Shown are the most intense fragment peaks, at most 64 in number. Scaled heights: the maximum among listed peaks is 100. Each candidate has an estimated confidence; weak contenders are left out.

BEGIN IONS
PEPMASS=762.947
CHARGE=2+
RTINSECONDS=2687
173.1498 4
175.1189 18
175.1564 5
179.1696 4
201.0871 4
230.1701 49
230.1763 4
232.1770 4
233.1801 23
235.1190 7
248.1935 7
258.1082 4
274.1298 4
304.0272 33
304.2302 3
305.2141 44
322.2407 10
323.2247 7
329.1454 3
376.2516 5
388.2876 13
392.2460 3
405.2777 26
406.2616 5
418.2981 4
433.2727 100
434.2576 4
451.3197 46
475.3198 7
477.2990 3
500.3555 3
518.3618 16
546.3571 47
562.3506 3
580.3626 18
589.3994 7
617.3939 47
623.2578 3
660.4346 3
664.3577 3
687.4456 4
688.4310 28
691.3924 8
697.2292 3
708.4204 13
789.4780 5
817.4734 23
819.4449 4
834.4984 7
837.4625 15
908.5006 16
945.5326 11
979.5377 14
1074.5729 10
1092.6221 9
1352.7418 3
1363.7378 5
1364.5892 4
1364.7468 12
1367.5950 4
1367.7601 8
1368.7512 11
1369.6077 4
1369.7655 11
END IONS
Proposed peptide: [+304.2071]-QLAAEQEK[+304.2071] 0.99
Explained intensity: 63%; Backbone bonds with an ion: 7 of 7; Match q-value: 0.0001; Protein match: Electron transfer flavoprotein-ubiquinone oxidoreductase, mitochondrial (Etfdh, Q6UPE1); Protein positions: 88-95; Species: Rattus norvegicus; Observed mass: 1523.879 Da
Fragment assignments: 201.0871 is internal AE | 258.1082 is internal EQ | 305.2141 is intact tag | 329.1454 is internal AEQ | 405.2777 is a(1) | 433.2727 is b(1) | 451.3197 is y(1) | 518.3618 is a(2) | 546.3571 is b(2) | 562.3506 is y(2)-H2O | 580.3626 is y(2) | 589.3994 is a(3) | 617.3939 is b(3) | 660.4346 is a(4) | 688.4310 is b(4) | 691.3924 is y(3)-NH3 | 708.4204 is y(3) | 789.4780 is a(5) | 817.4734 is b(5) | 819.4449 is y(4)-H2O | 837.4625 is y(4) | 908.5006 is y(5) | 945.5326 is b(6) | 979.5377 is y(6) | 1074.5729 is b(7) | 1092.6221 is y(7)

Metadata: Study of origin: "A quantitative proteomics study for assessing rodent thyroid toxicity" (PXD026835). Organism of origin: Rattus norvegicus. Sample conditions: strain: Wistar (RjHan:WI), male; material: liver; fraction: 2. Protein digestion was performed with trypsin. Fragment spectra were generated by HCD and measured on Q Exactive HF.